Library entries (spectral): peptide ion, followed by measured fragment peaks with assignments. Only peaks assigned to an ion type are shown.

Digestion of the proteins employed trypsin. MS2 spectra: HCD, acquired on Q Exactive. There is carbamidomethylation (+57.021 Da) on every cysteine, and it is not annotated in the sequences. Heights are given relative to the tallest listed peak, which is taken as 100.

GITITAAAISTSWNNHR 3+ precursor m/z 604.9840
(143.117, 93) (a2);(145.096, 6) (TA-28 internal);(159.091, 17) (Imm-W);(171.112, 35) (b2);(173.091, 13) (TA internal);
(175.118, 13) (y1);(187.143, 57) (IT-28 internal);(197.128, 8) (IT-18 internal);(214.118, 8) (AAA internal);(215.138, 20) (IT internal);
(244.128, 21) (TAA internal);(254.148, 33) (b3-18);(272.159, 33) (b3);(312.178, 8) (y2);(315.165, 32) (TAAA internal);
(367.232, 9) (b4-18);(426.223, 7) (y3);(501.229, 12) (y8^2);(540.261, 14) (y4);(557.771, 13) (y9^2);
(593.287, 17) (y10^2);(628.807, 24) (y11^2);(664.325, 21) (y12^2);(681.390, 5) (b8-18);(705.845, 6) (y13-18^2);
(706.343, 6) (y13-18^2 iso1);(714.849, 56) (y13^2);(726.338, 17) (y5);(771.389, 12) (y14^2);(813.373, 30) (y6);
(821.914, 16) (y15^2);(914.418, 25) (y7);(984.426, 8) (y8-17);(1001.449, 100) (y8);(1114.533, 34) (y9);
(1185.571, 21) (y10);(1256.599, 11) (y11);(1428.687, 5) (y13)
Est. probability: 0.99

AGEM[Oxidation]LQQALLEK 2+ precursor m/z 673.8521
(101.071, 13) (a2);(102.055, 33) (Imm-E);(129.066, 33) (b2);(129.102, 42) (y1-18);(130.086, 25) (y1-17);
(147.112, 78) (y1);(187.071, 17) (GE internal);(233.130, 16) (M[Oxidation]L-28 internal);(258.107, 47) (b3);(258.144, 44) (y2-18);
(259.074, 22) (EM[Oxidation]-18 internal);(261.125, 12) (M[Oxidation]L internal);(276.154, 62) (y2);(277.084, 30) (EM[Oxidation] internal);(334.105, 35) (GEM[Oxidation] internal);
(389.184, 13) (M[Oxidation]LQ internal);(389.237, 82) (y3);(405.142, 59) (b4);(454.226, 19) (b5-64);(490.231, 27) (a5);
(500.216, 13) (b5-18);(502.322, 43) (y4);(513.303, 13) (y9-64^2);(518.226, 22) (b5);(545.301, 24) (y9^2);
(573.358, 53) (y5);(641.852, 67) (parent-64^2);(646.282, 12) (b6);(684.393, 23) (y6-17);(701.418, 67) (y6);
(774.339, 12) (b7);(812.449, 43) (y7-17);(829.474, 100) (y7);(942.559, 86) (y8);(958.454, 14) (b9);
(1025.595, 13) (y9-64);(1089.592, 23) (y9)
Est. probability: 0.99

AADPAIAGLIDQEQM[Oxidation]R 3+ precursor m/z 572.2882
(143.081, 35) (b2);(175.118, 24) (y1);(242.149, 19) (IAG internal);(258.107, 32) (b3);(282.180, 26) (PAI internal);
(284.123, 33) (ADP internal);(353.216, 17) (PAIA internal);(410.237, 15) (PAIAG internal);(426.197, 19) (b5);(450.209, 24) (y3);
(515.253, 10) (y4-64);(523.322, 18) (PAIAGL internal);(539.280, 25) (b6);(579.252, 32) (y4);(643.312, 19) (y5-64);
(667.338, 47) (b8);(690.288, 11) (y5-17);(707.310, 37) (y5);(758.340, 65) (y6-64);(780.422, 31) (b9);
(805.311, 15) (y6-17);(822.337, 100) (y6);(871.427, 11) (y7-64);(935.422, 25) (y7);(1105.522, 16) (y9);
(1176.560, 18) (y10)
Est. probability: 0.90

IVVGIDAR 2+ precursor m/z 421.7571
(72.081, 42) (Imm-V);(86.097, 100) (Imm-L/I);(88.039, 2) (Imm-D);(112.087, 3) (Imm-R-17);(129.102, 8) (VG-28 internal);
(157.097, 2) (VG internal);(158.090, 2) (y1-17);(175.118, 14) (y1);(185.164, 91) (a2);(213.158, 42) (b2);
(246.155, 43) (y2);(361.181, 2) (y3);(474.265, 3) (y4);(531.286, 40) (y5);(613.331, 2) (y6-17);
(630.354, 80) (y6);(729.419, 9) (y7)
Est. probability: 0.99

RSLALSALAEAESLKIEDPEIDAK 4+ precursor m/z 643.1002
(185.128, 14) (LA internal);(200.138, 76) (y2-18);(201.086, 15) (AE internal);(201.123, 31) (y2-17);(218.149, 19) (y2);
(288.154, 17) (y5^2);(305.686, 11) (b6-18^2);(333.175, 11) (y3);(341.205, 24) (b7-18^2);(406.750, 13) (b8^2);
(428.261, 21) (b4);(541.346, 12) (b5);(610.367, 26) (b6-18);(628.382, 17) (b6);(672.350, 59) (y6);
(699.411, 100) (b7);(743.886, 14) (y13^2);(779.401, 28) (y14^2);(787.377, 12) (y7);(812.498, 29) (b8);
(827.488, 20) (b16^2);(843.919, 26) (y15^2);(879.442, 59) (y16^2);(883.541, 14) (b9);(916.425, 17) (y8);
(935.978, 15) (y17^2);(1029.504, 20) (y9)
Est. probability: 0.99